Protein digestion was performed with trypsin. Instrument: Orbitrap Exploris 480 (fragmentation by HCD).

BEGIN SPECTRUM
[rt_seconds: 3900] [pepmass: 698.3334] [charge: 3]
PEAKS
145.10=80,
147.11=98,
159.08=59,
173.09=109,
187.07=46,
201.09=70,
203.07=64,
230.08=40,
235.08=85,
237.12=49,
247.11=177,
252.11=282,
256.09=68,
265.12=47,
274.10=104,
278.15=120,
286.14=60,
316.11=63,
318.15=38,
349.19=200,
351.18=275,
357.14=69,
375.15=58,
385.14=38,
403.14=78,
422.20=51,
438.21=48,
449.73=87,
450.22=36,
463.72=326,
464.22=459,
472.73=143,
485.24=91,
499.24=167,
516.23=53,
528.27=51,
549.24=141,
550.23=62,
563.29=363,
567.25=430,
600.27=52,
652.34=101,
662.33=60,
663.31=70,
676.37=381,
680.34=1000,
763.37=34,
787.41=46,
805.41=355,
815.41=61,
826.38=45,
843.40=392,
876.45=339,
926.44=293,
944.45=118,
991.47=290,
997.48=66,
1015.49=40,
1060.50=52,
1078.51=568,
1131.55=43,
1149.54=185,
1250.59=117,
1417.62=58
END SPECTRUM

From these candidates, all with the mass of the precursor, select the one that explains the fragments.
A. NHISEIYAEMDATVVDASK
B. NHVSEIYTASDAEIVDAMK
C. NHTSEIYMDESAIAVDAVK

B, i.e. NHVSEIYTASDAEIVDAMK. Matched b and y ions by option: 2 for A, 23 for B and 2 for C.

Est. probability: 99%
What each peak is: int TA-CO = 145.10, y1 = 147.11, int AS = 159.08, int TA = 173.09, int DA = 187.07, int AE = 201.09, int SD = 203.07, b2-NH3 = 235.08, int YT-CO = 237.12, int YT-H2O = 247.11, b2 = 252.11, int ASD-H2O = 256.09, int YT = 265.12, int ASD = 274.10, y2 = 278.15, int VDA = 286.14, int DAE = 316.11, y3 = 349.19, b3 = 351.18, int TASD = 375.15, int SDAE = 403.14, b7++ = 422.20, b4 = 438.21, b8-H2O++ = 463.72, y4 = 464.22, b8++ = 472.73, b9-H2O++ = 499.24, b5-H2O = 549.24, y5 = 563.29, b5 = 567.25, b11-H2O++ = 600.27, a6 = 652.34, b6-H2O = 662.33, b6-NH3 = 663.31, y6 = 676.37, b6 = 680.34, y7-H2O = 787.41, y7 = 805.41, a7 = 815.41, b7-NH3 = 826.38, b7 = 843.40, y8 = 876.45, b8-H2O = 926.44, b8 = 944.45, y9 = 991.47, b9-H2O = 997.48, b9 = 1015.49, y10-H2O = 1060.50, y10 = 1078.51, y11 = 1149.54, y12 = 1250.59, b13 = 1417.62